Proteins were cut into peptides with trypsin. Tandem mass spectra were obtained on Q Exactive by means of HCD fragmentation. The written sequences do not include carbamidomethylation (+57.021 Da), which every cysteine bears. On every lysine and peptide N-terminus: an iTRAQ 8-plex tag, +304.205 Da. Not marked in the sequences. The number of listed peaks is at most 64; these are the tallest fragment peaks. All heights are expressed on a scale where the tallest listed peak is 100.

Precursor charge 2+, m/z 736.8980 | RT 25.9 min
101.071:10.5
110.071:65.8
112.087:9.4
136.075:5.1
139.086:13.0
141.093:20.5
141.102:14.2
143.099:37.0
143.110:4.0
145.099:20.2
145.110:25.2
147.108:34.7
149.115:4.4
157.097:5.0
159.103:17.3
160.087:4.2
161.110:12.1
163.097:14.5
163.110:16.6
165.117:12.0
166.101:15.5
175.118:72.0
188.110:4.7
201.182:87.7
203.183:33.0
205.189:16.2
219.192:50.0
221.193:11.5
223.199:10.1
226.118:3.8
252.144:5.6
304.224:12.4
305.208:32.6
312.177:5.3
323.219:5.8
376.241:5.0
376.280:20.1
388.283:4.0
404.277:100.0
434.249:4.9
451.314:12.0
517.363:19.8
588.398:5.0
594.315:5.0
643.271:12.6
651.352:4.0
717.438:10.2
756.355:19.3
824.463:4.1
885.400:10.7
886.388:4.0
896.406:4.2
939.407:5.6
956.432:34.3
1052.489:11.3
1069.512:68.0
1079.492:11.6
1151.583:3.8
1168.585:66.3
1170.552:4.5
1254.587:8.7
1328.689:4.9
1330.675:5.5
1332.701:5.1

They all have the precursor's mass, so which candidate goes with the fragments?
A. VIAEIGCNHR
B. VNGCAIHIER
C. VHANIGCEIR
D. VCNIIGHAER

A, peptide VIAEIGCNHR.

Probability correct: 99%
Fragment ions: [(175.118, "y1"), (312.177, "y2"), (643.271, "y5"), (756.355, "y6"), (885.400, "y7"), (956.432, "y8"), (1069.512, "y9"), (404.277, "b1"), (517.363, "b2"), (588.398, "b3"), (717.438, "b4"), (939.407, "y8-NH3"), (1052.489, "y9-NH3"), (376.280, "a1"), (110.071, "Imm-H"), (112.087, "Imm-R-NH3")]